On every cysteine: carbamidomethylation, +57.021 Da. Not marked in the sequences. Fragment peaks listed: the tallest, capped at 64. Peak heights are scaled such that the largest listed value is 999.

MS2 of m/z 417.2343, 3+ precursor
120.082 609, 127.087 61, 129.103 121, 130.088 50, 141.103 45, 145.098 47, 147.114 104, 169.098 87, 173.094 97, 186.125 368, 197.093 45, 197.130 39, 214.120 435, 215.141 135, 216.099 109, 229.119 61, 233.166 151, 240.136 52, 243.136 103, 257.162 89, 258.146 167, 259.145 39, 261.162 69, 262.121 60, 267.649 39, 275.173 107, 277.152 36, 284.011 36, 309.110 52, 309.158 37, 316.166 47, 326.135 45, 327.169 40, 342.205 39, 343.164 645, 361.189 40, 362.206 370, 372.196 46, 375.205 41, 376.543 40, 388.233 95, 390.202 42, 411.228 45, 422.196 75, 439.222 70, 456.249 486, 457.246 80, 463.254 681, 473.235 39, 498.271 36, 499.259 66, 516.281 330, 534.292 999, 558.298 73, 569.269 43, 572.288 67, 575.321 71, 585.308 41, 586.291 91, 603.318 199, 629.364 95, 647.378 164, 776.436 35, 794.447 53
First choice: NVELFIATSQK (prob. 0.99)
Modifications: none | Formula: C56H92N14O18 | Cleavages seen: 9 of 10 | Protein: Condensin-2 complex subunit H2 (NCAPH2, Q6IBW4) | Species: Homo sapiens | Stretches of unproven order: N1-V2
Peaks accounted for: 534.292 y5 | 463.254 y4 | 343.164 b3 | 120.082 imm F | 456.249 b4 | 214.120 b2 | 362.206 y3 | 186.125 a2 | 516.281 y5-H2O | 603.318 b5 | 258.146 y2-NH3 | 647.378 y6 | 233.166 int(LF-CO) | 215.141 int(EL-CO) | 129.103 y1-H2O | 216.099 int(SQ) | 275.173 y2 | 147.114 y1 | 243.136 int(EL) | 173.094 y3-NH3(2+) | 629.364 y6-H2O | 586.291 b5-NH3 | 257.162 y2-H2O | 575.321 a5 | 439.222 b4-NH3 | 261.162 int(LF) | 229.119 int(VE) | 794.447 y7 | 130.088 y1-NH3 | 372.196 int(ELF-H2O) | 326.135 b3-NH3 | 411.228 precursor-H2O(3+) | 197.093 b2-NH3 | 390.202 int(ELF) | 585.308 b5-H2O | 267.649 y5(2+) | 342.205 int(VEL) | 776.436 y7-H2O

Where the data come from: Sample origin: Homo sapiens. The digestion used trypsin. Fragment ions were generated by HCD.